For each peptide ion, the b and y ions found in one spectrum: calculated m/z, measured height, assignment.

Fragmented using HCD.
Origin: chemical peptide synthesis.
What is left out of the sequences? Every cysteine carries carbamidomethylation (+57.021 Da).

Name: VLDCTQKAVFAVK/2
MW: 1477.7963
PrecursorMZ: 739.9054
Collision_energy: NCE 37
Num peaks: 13
147.113 100 y1
213.160 20 b2
246.181 51 y2
317.218 14 y3
328.187 16 b3
464.287 19 y4
576.316 12 y10^2
634.392 17 y6
762.487 11 y7
916.456 42 b8
991.594 18 y9
1015.524 12 b9
1266.651 12 y11

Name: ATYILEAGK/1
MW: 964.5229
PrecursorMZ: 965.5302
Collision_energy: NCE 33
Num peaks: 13
147.113 13 y1
173.092 5 b2
204.134 31 y2
275.171 82 y3
336.155 100 b3
404.214 67 y4
449.239 100 b4
517.298 85 y5
562.324 27 b5
630.382 21 y6
691.366 16 b6
762.403 7 b7
793.445 16 y7

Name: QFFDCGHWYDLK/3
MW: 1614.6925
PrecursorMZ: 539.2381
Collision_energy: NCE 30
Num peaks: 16
147.113 46 y1
260.197 100 y2
276.134 7 b2
375.224 8 y3
431.216 6 y6^2
459.727 8 y7^2
538.287 13 y4
539.742 37 y8^2
597.256 52 y9^2
670.790 46 y10^2
724.366 23 y5
744.324 3 y11^2
861.425 5 y6
918.447 10 y7
1078.477 2 y8
1193.504 2 y9